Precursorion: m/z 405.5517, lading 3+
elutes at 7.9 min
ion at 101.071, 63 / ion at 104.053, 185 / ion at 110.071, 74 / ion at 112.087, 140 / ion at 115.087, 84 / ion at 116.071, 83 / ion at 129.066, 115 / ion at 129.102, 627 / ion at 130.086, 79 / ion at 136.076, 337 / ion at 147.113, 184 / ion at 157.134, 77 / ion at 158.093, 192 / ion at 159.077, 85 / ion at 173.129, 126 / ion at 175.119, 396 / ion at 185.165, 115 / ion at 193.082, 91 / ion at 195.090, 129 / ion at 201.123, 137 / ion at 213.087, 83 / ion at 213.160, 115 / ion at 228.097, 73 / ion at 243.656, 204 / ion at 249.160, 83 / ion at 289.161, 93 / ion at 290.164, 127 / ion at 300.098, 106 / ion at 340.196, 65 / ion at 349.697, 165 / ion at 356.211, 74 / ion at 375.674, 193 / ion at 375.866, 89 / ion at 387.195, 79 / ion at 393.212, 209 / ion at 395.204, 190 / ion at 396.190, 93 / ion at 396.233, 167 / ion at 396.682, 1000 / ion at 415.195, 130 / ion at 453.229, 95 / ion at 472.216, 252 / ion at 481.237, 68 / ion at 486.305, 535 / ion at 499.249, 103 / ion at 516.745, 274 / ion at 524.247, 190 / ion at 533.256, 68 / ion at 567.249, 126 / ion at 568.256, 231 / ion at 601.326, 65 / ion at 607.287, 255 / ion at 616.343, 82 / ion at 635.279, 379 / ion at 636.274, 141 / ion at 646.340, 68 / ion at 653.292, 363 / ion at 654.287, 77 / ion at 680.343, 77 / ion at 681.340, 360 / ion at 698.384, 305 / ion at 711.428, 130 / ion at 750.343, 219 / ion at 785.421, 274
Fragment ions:
101.071,a2
129.066,b2
129.102,y1-18
130.086,y1-17
147.113,y1
243.656,y4(2+)
340.196,internal-PNK
349.697,y6(2+)
393.212,y7(2+)
486.305,y4
499.249,b6-18
601.326,y5
698.384,y6
785.421,y7
Proposed peptide: AGTSISPDPNKK - 50% or AGTSLSPDPNKK - 50%
I/L variants: identical fragment masses.
Precursor neutral mass: 1213.633 Da

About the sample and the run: The study covers Nitratidesulfovibrio vulgaris str. Hildenborough and Methanococcus maripaludis S2. The digesting enzyme was trypsin. How were the spectra acquired? On Orbitrap Exploris 480, using HCD.